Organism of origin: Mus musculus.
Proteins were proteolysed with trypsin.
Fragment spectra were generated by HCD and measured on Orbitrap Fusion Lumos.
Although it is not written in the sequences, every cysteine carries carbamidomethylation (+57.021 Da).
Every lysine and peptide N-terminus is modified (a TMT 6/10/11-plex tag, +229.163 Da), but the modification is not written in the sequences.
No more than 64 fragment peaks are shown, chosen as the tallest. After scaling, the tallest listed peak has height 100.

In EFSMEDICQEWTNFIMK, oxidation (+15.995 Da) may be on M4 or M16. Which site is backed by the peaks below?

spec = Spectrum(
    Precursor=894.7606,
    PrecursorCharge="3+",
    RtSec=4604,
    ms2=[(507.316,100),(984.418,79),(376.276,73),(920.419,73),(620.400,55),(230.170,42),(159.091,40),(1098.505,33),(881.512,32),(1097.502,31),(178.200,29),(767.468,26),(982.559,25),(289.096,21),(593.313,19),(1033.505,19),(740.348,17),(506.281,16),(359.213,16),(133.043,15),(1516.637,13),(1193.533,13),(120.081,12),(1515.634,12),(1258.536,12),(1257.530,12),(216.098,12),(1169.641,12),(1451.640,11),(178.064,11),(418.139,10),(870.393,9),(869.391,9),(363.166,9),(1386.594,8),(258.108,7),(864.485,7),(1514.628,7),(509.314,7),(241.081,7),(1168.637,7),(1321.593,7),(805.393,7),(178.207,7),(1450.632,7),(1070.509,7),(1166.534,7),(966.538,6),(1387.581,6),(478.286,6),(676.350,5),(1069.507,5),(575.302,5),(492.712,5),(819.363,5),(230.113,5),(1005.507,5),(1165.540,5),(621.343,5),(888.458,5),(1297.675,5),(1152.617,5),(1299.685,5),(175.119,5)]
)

It is on M4, making the peptide EFSM[Oxidation]EDICQEWTNFIMK. Ion(s) y2 at 507.316, y3 at 620.400 and b6 at 984.418: match for M4, no match for M16.

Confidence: very high, 99%
Ions assigned: 376.276 -> y1; 507.316 -> y2; 620.400 -> y3; 767.468 -> y4; 881.512 -> y5; 982.559 -> y6; 1168.637 -> y7; 1297.675 -> y8; 359.213 -> b1; 506.281 -> b2; 593.313 -> b3; 740.348 -> b4; 869.391 -> b5; 984.418 -> b6; 1097.502 -> b7; 1257.530 -> b8; 1514.628 -> b10; 864.485 -> y5-NH3; 575.302 -> b3-H2O; 676.350 -> b4-CH4SO; 805.393 -> b5-CH4SO; 920.419 -> b6-CH4SO; 1033.505 -> b7-CH4SO; 1193.533 -> b8-CH4SO; 1321.593 -> b9-CH4SO; 1450.632 -> b10-CH4SO; 478.286 -> a2; 1069.507 -> a7; 216.098 -> TN internal; 230.113 -> QE-CO internal; 258.108 -> QE internal; 289.096 -> CQ internal; 363.166 -> TNF internal; 418.139 -> CQE internal; 120.081 -> Imm-F; 133.043 -> Imm-C(cam); 159.091 -> Imm-W; 230.170 -> intact tag; 870.393 -> b5 isotope; 1070.509 -> a7 isotope; 1098.505 -> b7 isotope; 1258.536 -> b8 isotope; 1451.640 -> b10-CH4SO isotope; 1515.634 -> b10 isotope; 1516.637 -> b10 2nd isotope